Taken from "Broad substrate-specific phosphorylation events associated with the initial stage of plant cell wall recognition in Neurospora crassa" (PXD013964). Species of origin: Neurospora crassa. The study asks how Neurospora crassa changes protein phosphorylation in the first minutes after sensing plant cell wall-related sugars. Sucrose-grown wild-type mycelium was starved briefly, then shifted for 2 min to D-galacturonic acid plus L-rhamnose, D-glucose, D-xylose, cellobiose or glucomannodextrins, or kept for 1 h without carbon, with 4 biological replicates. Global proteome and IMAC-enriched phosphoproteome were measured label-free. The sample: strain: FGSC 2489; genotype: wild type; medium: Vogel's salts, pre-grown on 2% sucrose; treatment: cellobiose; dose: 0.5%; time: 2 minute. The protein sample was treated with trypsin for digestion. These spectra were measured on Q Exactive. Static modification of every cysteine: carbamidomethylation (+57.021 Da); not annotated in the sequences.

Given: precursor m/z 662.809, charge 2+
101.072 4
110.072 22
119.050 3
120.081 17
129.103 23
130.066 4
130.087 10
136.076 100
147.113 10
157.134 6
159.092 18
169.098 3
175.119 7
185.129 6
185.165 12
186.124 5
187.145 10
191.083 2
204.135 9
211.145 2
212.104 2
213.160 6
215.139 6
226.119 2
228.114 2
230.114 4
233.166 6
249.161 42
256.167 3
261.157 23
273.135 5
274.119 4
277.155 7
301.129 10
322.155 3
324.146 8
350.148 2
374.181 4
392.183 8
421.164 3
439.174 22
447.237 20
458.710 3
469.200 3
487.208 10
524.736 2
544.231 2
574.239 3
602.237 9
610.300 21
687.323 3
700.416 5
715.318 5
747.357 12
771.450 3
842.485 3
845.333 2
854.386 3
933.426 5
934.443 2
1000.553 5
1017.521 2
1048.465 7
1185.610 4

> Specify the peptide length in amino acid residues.
Residue count: 10.

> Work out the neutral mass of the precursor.
In daltons, 1323.603, from (m/z − 1.00728) × 2.

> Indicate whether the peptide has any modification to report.
No modification to report.

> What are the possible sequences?
YLDWHYWGGK 99%

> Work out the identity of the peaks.
immonium H	110.072
y1-H2O	129.103
y1-NH3	130.087
immonium Y	136.076
y1	147.113
immonium W	159.092
y2-H2O	186.124
y2	204.135
a2	249.161
y3	261.157
int(HY-CO)	273.135
b2	277.155
int(HY)	301.129
int(YW-CO)	322.155
int(WH)	324.146
int(YW)	350.148
y6++	374.181
b3	392.183
int(DWH)	439.174
y4	447.237
y7-NH3++	458.710
int(WHY)	487.208
y8++	524.736
int(HYWG)	544.231
int(DWHY)	602.237
y5	610.300
a5	687.323
b5	715.318
y6	747.357
y7	933.426
y8	1048.465

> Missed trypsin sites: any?
Zero.